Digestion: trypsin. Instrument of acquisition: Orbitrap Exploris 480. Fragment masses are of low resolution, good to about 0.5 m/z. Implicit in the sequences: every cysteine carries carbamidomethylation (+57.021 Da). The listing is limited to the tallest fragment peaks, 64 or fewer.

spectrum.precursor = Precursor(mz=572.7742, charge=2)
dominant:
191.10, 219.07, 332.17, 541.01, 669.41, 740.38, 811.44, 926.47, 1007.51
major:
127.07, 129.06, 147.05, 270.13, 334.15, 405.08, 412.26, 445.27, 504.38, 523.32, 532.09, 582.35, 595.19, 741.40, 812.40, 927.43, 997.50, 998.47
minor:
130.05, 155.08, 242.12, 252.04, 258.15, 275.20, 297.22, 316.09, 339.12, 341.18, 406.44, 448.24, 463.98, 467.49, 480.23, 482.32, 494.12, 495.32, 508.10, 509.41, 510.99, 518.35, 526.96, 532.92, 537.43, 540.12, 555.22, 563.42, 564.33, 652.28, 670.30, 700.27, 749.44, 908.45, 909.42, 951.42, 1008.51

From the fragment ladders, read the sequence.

Converting the precursor at m/z 572.7742 (2+) to neutral mass gives 1143.534 Da.

From the C-terminus, the y series, with water plus one proton (19.018) as its origin:
y1 147.05: +128.03 = K/Q
y2 275.20: +128.15 = K/Q
y3 332.17: +56.97 = G
y4 445.27: +113.10 = L/I
y5 582.35: +137.08 = H
y6 669.41: +87.06 = S
y7 740.38: +70.97 = A
y8 811.44: +71.06 = A
y9 926.47: +115.03 = D
y10 997.50: +71.03 = A
From the final y ion to the whole peptide (MH+): 147.04 = maybe F, or M(+15.99)

The b series goes from the N-terminus, and its starting value is a proton (1.007):
b2 219.07: +218.06 = a gap consistent with A + F, or A + M(+15.99), or M + S
b3 334.15: +115.08 = D
b4 405.08: +70.93 = A
b? 700.27: +295.19 = a gap, left open

Together the steps give <147.04>ADAASHLG(K/Q)(K/Q), with each open stretch written as its mass. Mass does not tell L from I, so L stands for either.

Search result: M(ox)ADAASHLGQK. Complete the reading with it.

147.04 Da is M(ox), whose residues add up to 147.035.
Its calculated mass is 1143.534 Da, and the precursor gives 1143.534.

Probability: 99%
Peaks accounted for: 147.05: y1, 275.20: y2, 332.17: y3, 445.27: y4, 582.35: y5, 669.41: y6, 740.38: y7, 811.44: y8, 406.44: y8^2, 926.47: y9, 463.98: y9^2, 997.50: y10, 219.07: b2, 334.15: b3, 405.08: b4, 700.27: b7, 129.06: y1-H2O, 258.15: y2-NH3, 908.45: y9-H2O, 909.42: y9-NH3, 316.09: b3-H2O, 191.10: a2, 670.30: y6+i, 741.40: y7+i, 812.40: y8+i, 927.43: y9+i